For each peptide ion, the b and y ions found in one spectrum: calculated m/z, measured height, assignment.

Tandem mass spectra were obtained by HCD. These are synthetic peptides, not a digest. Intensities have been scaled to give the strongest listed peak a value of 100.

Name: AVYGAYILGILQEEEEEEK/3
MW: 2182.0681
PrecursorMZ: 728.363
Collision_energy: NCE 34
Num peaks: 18
147.113 69 y1
171.113 100 b2
276.155 20 y2
334.176 12 b3
391.198 13 b4
462.235 24 b5
534.241 28 y4
625.298 45 b6
663.283 35 y5
738.382 58 b7
792.326 41 y6
851.466 14 b8
908.488 25 b9
921.368 80 y7
1049.427 51 y8
1162.511 63 y9
1332.617 37 y11
1445.701 21 y12

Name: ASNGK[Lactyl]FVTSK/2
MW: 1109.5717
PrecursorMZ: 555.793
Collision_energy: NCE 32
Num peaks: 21
147.113 77 y1
159.076 57 b2
234.145 52 y2
273.119 5 b3
291.168 6 y5^2+
330.141 12 b4
335.193 82 y3
339.166 6 b6^2+
391.226 14 y6^2+
419.737 6 y7^2+
434.261 20 y4
439.224 6 b8^2+
476.759 26 y8^2+
482.740 1 b9^2+
581.329 100 y5
677.325 13 b6
781.445 16 y6
838.467 77 y7
877.441 1 b8
952.510 43 y8
964.473 5 b9

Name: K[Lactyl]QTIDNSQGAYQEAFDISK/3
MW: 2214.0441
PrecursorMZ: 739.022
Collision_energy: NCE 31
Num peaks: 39
147.113 63 y1
234.145 85 y2
272.160 11 b4^2+
305.166 4 y5^2+
329.182 95 b2
329.674 6 b5^2+
347.229 36 y3
386.695 12 b6^2+
430.211 96 b7^2+
462.256 49 y4
494.241 17 b8^2+
522.751 100 b9^2+
543.314 24 b4
550.767 21 y9^2+
558.270 16 b10^2+
609.324 47 y5
614.796 4 y11^2+
639.802 3 b11^2+
658.341 34 b5
680.361 80 y6
722.341 18 y13^2+
768.352 11 b13^2+
772.384 42 b6
779.363 2 y14^2+
809.404 96 y7
836.876 2 y15^2+
859.416 19 b7
893.418 9 y16^2+
937.463 56 y8
943.942 1 y17^2+
987.474 14 b8
1034.977 4 b18^2+
1044.496 8 b9
1100.526 76 y9
1115.533 12 b10
1171.563 13 y10
1228.584 39 y11
1356.643 15 y12
1535.697 1 b13

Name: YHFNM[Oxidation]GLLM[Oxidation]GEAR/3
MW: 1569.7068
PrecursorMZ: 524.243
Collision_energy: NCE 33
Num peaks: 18
175.119 23 y1
246.156 47 y2
290.131 8 y5^2+
301.130 37 b2
346.673 20 y6^2+
355.142 17 b5^2+
375.199 8 y3
383.652 17 b6^2+
432.220 90 y4
448.198 21 b3
562.241 28 b4
579.255 97 y5
692.340 73 y6
709.276 6 b5
766.298 100 b6
862.445 5 y8
879.382 49 b7
992.466 10 b8

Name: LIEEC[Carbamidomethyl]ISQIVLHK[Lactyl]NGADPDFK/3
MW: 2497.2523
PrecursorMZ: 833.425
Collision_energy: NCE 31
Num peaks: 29
147.113 22 y1
227.175 61 b2
294.181 76 y2
356.218 17 b3
506.261 100 y4
532.256 5 y9^2+
600.786 7 y10^2+
621.288 33 y5
657.328 2 y11^2+
692.325 15 y6
706.862 6 y12^2+
749.346 13 y7
758.375 4 b6
763.404 13 y13^2+
827.433 7 y14^2+
863.389 20 y8
870.949 31 y15^2+
903.975 1 b15^2+
927.491 15 y16^2+
997.007 1 b17^2+
1063.505 15 y9
1086.550 46 b9
1193.091 3 y20^2+
1200.564 12 y10
1298.702 3 b11
1313.648 7 y11
1412.717 11 y12
1525.801 1 y13
1740.891 3 y15

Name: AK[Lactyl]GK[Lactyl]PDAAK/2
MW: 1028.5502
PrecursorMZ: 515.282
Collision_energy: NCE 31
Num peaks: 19
147.113 15 y1
218.150 9 y2
272.160 39 b2
289.187 14 y3
329.182 9 b3
371.193 2 b6^2+
379.706 1 y7^2+
404.214 2 y4
406.711 1 b7^2+
479.764 28 y8^2+
501.267 67 y5
529.298 5 b4
626.351 1 b5
701.383 8 y6
741.378 3 b6
758.404 100 y7
812.415 1 b7
883.452 1 b8
958.520 1 y8